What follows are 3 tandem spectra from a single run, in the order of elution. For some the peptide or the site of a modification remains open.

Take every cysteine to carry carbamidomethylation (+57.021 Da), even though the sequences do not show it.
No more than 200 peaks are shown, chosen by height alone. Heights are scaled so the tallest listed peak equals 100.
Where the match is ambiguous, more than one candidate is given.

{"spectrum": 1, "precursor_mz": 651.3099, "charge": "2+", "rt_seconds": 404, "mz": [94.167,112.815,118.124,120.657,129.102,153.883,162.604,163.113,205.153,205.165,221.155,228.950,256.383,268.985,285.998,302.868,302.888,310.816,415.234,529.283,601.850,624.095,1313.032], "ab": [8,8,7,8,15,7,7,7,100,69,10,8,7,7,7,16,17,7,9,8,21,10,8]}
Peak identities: none made
Rank 1: not identified

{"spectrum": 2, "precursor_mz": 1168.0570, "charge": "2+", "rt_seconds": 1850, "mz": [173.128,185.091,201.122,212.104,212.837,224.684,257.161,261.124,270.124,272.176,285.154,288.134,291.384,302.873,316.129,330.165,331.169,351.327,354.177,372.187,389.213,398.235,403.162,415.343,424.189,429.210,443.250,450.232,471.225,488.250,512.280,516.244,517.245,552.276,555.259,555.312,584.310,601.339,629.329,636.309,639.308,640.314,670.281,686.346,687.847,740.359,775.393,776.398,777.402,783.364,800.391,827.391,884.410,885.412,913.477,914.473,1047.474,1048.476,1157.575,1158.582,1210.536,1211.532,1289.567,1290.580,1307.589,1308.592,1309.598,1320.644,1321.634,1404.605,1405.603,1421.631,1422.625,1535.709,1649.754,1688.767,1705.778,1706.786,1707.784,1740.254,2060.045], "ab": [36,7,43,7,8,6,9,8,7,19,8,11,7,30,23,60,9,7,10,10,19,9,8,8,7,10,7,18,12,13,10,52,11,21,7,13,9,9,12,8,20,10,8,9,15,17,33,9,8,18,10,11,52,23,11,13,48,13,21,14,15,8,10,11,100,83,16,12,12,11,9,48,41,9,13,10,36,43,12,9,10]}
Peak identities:
y(3) +NQK: 389.213
y(4) +Y: 552.276
y(5) +S: 639.308
y(6) +T: 740.359
y(7) +S: 827.391
y(8) +G: 884.410
y(9) +Y: 1047.474
y(10) +Y: 1210.536
y(11) +P: 1307.589
y(13) +ID: 1535.709
y(14) +N: 1649.754
b(2) +SL: 201.122
b(3) +E: 330.165
b(4) +W: 516.244
b(5) +I: 629.329
b(6) +G: 686.346
b(7) +N: 800.391
b(8) +I: 913.477
y(2)-H2O: 257.161
y(3)-NH3: 372.187
y(11)-H2O: 1289.567
y(12)-H2O: 1404.605
y(15)-H2O: 1688.767
b(7)-NH3: 783.364
a(2): 173.128
a(4): 488.250
int PY: 261.124
int IGN: 285.154
int EW-CO: 288.134
int EW: 316.129
int PYY: 424.189
int LEW: 429.210
b(3)+i: 331.169
b(4)+i: 517.245
y(5)+i: 640.314
y(8)+i: 885.412
b(8)+i: 914.473
y(9)+i: 1048.476
y(10)+i: 1211.532
y(11)-H2O+i: 1290.580
y(11)+i: 1308.592
y(11)+2i: 1309.598
y(12)-H2O+i: 1405.603
Rank 1: SLEWIGNIDPYYGSTSYNQK
How sure: strong
Competing matches: n/a
Share of listed intensity explained: 62%
Bonds covered: 16 of 19

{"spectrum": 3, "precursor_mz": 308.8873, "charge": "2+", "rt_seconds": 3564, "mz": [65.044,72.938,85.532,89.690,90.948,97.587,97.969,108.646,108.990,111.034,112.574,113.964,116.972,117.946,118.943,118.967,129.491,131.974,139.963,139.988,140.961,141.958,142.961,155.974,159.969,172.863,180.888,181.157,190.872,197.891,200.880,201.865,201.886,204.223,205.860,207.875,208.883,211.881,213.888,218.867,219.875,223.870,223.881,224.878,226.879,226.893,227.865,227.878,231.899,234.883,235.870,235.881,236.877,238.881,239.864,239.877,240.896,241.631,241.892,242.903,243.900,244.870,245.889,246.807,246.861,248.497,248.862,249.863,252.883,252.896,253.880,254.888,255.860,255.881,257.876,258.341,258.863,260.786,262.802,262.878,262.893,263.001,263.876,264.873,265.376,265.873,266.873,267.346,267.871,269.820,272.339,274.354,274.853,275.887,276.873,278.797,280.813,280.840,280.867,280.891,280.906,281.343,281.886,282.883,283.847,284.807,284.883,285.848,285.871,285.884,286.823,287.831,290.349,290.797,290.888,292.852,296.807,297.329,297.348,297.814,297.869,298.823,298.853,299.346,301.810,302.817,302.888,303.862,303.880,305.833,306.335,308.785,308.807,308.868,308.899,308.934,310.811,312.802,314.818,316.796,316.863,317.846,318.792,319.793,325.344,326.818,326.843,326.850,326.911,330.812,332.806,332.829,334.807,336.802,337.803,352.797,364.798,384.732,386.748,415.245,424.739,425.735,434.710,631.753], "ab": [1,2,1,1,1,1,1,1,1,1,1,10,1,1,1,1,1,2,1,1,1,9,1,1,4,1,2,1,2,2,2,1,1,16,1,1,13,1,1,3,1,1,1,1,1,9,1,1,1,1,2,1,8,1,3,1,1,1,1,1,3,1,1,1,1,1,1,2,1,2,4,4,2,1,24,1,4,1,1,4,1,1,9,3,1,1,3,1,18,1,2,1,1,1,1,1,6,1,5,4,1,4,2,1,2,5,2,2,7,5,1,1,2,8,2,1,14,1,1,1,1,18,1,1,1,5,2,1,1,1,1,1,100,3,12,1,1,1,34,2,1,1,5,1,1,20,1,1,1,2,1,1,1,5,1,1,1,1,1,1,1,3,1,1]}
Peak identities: none made
Rank 1: no peptide assigned

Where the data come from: The sample material stems from Mus musculus. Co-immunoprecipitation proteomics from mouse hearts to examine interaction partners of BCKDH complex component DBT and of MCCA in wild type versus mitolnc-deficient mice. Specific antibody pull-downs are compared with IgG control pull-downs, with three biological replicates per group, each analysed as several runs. The sample: genotype: wild type; treatment: IgG control pull-down. Digestion enzyme: trypsin. Spectra were acquired by HCD fragmentation; the instrument was Q Exactive.